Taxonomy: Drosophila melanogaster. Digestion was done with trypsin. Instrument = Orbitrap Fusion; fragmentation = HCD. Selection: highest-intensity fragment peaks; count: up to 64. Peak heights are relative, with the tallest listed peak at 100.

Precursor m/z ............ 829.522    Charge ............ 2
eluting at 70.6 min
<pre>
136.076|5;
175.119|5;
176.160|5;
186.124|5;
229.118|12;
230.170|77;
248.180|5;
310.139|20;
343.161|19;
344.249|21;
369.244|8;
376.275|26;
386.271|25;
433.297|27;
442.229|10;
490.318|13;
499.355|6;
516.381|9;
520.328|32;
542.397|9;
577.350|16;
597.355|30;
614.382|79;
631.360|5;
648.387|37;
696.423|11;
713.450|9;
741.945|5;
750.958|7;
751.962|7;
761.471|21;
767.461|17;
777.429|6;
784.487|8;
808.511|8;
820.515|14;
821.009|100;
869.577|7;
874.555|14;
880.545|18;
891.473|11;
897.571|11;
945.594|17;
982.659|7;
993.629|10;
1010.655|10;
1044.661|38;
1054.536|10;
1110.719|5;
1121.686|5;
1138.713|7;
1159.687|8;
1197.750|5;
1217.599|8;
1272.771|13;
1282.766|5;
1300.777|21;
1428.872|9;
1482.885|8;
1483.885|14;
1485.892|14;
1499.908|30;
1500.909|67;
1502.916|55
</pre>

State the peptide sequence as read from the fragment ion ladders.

The 2+ precursor ion, m/z 829.522, has neutral mass 1657.029 Da.

y ladder, read from the C-terminal end, beginning with water plus a proton (19.018):
y1 376.275: +357.257 = K(+229.16)
y2 433.297: +57.022 = G
y3 520.328: +87.031 = S
y4 648.387: +128.059 = Q
y5 761.471: +113.084 = L/I
y6 874.555: +113.084 = L/I
y7 945.594: +71.039 = A
y8 1044.661: +99.067 = V
y9 1159.687: +115.026 = D
y10 1272.771: +113.084 = L/I
Going from the last y ion to the whole peptide (MH+): 385.27 = R with the terminal +229.16

In the b series, reading runs from the N-terminus and begins at a proton (1.007):
b1 386.271: +385.264 = R with the terminal +229.16
b2 499.355: +113.084 = L/I
b3 614.382: +115.027 = D
b4 713.450: +99.068 = V
b5 784.487: +71.037 = A
b6 897.571: +113.084 = L/I
b7 1010.655: +113.084 = L/I
b8 1138.713: +128.058 = Q
b10 1282.766: +144.053 = a gap that could be G + S
End of the b ladder to MH+ - H2O: 357.26 = K(+229.16)

[TMT6plex]-RLDVALLQSGK[TMT6plex] matches; calculated mass 1657.029 Da. These steps cannot tell L from I.

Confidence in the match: very high
Annotated peaks: p-NH3^2 = 821.009, b3 = 614.382, cleaved tag = 230.170, y8 = 1044.661, y4 = 648.387, y3 = 520.328, b3-NH3 = 597.355, y2 = 433.297, y1 = 376.275, b1 = 386.271, y5 = 761.471, b6-NH3 = 880.545, y7 = 945.594, b5-NH3 = 767.461, p-H2O^2 = 820.515, y6 = 874.555, y10 = 1272.771, LD internal = 229.118, b4-NH3 = 696.423, b6 = 897.571, b7 = 1010.655, b7-NH3 = 993.629, b4 = 713.450, b5 = 784.487, y9 = 1159.687, a6 = 869.577, a7 = 982.659, b8 = 1138.713, b2 = 499.355, b8-NH3 = 1121.686, b10 = 1282.766, y4-NH3 = 631.360, a8 = 1110.719